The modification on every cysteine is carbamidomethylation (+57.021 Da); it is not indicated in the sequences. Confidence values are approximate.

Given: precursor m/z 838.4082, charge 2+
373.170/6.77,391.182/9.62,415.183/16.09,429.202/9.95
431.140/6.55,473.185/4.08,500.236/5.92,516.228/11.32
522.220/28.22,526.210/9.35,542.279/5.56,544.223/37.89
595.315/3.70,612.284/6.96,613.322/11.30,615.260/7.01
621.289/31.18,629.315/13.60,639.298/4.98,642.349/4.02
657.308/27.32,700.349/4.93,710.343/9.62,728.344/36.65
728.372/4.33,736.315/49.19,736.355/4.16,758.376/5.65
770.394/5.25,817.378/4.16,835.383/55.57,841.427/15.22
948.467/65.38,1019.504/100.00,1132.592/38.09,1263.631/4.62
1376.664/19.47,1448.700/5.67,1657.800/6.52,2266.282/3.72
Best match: DLADELALVDVMEDK
Conf.: 99%
Lower-ranked matches: nothing close
Formula: C71H118N16O28S | Calculated monoisotopic mass: 1674.8022 Da | Backbone bonds with an ion: 10 of 14
Fragment matches:
mz,ion
373.17,y3-H2O
391.18,y3
415.18,b4
516.23,a5
522.22,y4
526.21,b5-H2O
544.22,b5
621.29,y5
629.32,a6
639.30,b6-H2O
657.31,b6
700.35,a7
728.34,b7
736.32,y6
817.38,y7-H2O
835.38,y7
841.43,b8
948.47,y8
1019.50,y9
1132.59,y10
1376.66,y12

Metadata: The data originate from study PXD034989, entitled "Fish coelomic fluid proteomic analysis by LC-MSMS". Digested with trypsin. MS/MS acquired on timsTOF Pro.